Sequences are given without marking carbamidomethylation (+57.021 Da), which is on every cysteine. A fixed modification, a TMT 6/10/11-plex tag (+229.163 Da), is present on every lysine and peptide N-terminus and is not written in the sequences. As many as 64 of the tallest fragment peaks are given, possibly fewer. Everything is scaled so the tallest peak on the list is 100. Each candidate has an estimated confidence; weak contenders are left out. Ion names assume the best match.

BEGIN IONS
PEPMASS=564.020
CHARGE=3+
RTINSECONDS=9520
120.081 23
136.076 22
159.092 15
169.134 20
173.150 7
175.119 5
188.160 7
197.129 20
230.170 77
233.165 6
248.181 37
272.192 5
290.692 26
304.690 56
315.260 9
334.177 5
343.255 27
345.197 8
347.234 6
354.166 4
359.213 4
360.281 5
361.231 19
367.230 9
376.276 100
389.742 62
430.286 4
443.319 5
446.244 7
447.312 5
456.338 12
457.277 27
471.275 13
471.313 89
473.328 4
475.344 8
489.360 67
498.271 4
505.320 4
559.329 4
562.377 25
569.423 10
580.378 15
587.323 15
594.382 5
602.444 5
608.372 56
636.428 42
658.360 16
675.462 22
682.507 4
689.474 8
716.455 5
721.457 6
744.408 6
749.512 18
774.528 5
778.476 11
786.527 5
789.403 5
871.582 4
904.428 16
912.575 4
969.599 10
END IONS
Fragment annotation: y(1)+ +K at 376.276, y(2)+ +L at 489.360, y(3)+ +F at 636.428, y(4)+ +L at 749.512, y(5)+ +Y at 912.575, y(6)+ +G at 969.599, b(1)+ +I at 343.255, b(2)+ +Q at 471.313, b(3)+ +H at 608.372, b(3)++ at 304.690, b(4)+ +L at 721.457, b(4)++ at 361.231, b(5)+ +G at 778.476, b(5)++ at 389.742, b(6)++ +Y at 471.275, a(1)+ at 315.260, a(2)+ at 443.319, a(3)+ at 580.378, int LGY at 334.177, imm(F) at 120.081, imm(Y) at 136.076, whole tag at 230.170
Peptide call: IQHLGYLFLK, probability 99%
Monoisotopic mass: 1689.0383 Da
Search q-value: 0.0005
Protein: Mesothelin (MSLN, Q13421)
Peptide ends: one end was not made by the enzyme
Order not shown by the fragments: none

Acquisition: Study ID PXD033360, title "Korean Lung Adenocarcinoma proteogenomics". Taxon: Homo sapiens. The sample: material: lung tissue; clinical group: never-smoker lung adenocarcinoma without EGFR or ALK alteration; extract: tryptic peptides, high-pH reversed-phase fraction, global proteome; fraction: 11. The sample was digested using trypsin. Mass spectrometer: Q Exactive. Fragmentation method: HCD.